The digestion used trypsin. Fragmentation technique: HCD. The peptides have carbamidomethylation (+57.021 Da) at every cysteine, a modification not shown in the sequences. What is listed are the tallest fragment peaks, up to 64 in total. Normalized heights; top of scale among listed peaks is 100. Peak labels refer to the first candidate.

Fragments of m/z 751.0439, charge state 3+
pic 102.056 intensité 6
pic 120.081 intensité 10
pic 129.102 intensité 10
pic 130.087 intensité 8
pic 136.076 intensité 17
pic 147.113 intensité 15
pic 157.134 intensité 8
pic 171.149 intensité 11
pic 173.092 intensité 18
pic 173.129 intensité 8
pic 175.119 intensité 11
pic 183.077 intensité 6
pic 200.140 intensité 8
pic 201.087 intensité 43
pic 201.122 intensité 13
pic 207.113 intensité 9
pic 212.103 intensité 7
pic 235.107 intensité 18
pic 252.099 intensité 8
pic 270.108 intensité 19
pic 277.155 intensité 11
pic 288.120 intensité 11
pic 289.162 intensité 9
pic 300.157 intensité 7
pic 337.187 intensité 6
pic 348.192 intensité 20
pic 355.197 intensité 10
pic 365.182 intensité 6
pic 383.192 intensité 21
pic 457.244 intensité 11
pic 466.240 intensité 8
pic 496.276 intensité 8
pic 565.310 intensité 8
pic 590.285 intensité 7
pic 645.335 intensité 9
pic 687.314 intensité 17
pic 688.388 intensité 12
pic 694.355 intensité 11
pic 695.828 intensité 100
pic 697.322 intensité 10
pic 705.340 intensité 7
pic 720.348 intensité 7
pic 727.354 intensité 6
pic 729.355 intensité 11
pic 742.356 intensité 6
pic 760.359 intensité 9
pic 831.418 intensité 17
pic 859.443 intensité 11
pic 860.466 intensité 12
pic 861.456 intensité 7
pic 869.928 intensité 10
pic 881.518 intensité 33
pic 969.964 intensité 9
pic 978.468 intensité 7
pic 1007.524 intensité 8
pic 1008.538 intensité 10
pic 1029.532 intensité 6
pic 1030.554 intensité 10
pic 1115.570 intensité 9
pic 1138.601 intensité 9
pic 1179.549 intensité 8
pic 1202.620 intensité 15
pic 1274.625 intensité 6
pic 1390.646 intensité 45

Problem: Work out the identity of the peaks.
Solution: 175.119: y1; 466.240: y3; 565.310: y4; 694.355: y5; 831.418: y6; 978.468: y7; 1179.549: y9; 590.285: y9^2; 1390.646: y11; 695.828: y11^2; 201.087: b2; 288.120: b3; 687.314: y11-NH3^2; 183.077: b2-H2O; 270.108: b3-H2O; 383.192: b4-H2O; 496.276: b5-H2O; 102.056: a1; 173.092: a2; 173.129: internal SL-CO; 201.122: internal SL; 207.113: internal YA-CO; 212.103: internal PN; 235.107: internal YA; 277.155: internal LY; 348.192: internal LYA; 120.081: imm F; 136.076: imm Y

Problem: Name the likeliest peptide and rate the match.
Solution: EASLLYAIPNNSFHEVYQR (confidence 0.99)

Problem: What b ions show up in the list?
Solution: b2 and b3.

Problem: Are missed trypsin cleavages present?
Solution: No missed sites.

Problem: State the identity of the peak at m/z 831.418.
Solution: Assignment for m/z 831.418: y6, i.e. the last 6 residues (HEVYQR), charge 1+.